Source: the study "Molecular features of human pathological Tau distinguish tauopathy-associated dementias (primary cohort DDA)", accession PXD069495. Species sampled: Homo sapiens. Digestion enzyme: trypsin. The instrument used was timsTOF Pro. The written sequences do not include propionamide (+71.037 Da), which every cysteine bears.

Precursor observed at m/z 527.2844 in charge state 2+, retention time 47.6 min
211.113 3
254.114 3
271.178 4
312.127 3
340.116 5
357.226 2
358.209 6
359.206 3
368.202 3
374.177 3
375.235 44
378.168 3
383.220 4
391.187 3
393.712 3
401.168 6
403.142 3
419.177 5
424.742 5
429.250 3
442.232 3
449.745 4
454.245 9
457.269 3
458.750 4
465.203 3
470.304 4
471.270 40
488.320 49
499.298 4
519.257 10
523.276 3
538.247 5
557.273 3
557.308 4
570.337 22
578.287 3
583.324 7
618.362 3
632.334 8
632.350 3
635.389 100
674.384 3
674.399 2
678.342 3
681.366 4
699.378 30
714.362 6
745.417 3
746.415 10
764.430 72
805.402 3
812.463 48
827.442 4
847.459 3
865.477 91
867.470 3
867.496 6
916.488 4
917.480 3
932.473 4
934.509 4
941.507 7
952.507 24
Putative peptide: TSTEFISLR, 0.99
Elemental formula: C46H76N12O16 | Precursor error: +3.8 ppm | Share of listed intensity explained: 57% | Bond coverage: 6 of 8 | Species: Homo sapiens | Precursor neutral mass: 1052.554 Da | Peptide ends: one end was not made by the enzyme | Order not shown by the fragments: S7-R9
Ions assigned: y2-NH3 (271.178), y3-H2O (357.226), y3-NH3 (358.209), y3 (375.235), int. TEF (378.168), b4-H2O (401.168), b4 (419.177), y4-H2O (470.304), y4 (488.320), y5-NH3 (618.362), y5 (635.389), y6-H2O (746.415), y6 (764.430), y7-H2O (847.459), y7 (865.477), y8 (952.507)